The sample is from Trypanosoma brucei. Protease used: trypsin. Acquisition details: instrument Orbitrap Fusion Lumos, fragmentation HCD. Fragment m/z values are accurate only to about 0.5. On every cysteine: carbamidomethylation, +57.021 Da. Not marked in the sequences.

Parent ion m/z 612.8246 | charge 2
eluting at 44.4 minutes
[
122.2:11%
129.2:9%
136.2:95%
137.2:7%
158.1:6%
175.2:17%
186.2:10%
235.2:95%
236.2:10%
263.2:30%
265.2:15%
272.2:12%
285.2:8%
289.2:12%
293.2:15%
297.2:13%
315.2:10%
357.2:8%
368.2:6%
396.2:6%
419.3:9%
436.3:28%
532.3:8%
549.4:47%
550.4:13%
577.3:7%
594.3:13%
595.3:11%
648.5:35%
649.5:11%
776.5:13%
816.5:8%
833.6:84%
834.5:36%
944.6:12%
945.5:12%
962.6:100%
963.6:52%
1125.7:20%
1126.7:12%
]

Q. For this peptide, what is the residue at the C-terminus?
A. It is arginine (R).

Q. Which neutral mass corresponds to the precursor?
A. From (m/z − 1.00728) × 2 we get 1223.635 Da.

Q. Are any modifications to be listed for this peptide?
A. Negative.

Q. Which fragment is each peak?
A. 136.2 (imm Y), 158.1 (y1-NH3), 175.2 (y1), 235.2 (a2), 263.2 (b2), 272.2 (y2-NH3), 289.2 (y2), 419.3 (y3-NH3), 436.3 (y3), 532.3 (y4-NH3), 549.4 (y4), 550.4 (y4 13C), 577.3 (b5), 648.5 (y5), 649.5 (y5 13C), 776.5 (y6), 816.5 (y7-NH3), 833.6 (y7), 834.5 (y7 13C), 944.6 (y8-H2O), 945.5 (y8-NH3), 962.6 (y8), 963.6 (y8 13C), 1125.7 (y9), 1126.7 (y9 13C)

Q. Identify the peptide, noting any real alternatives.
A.
1. VYEGQVLFNR (99%)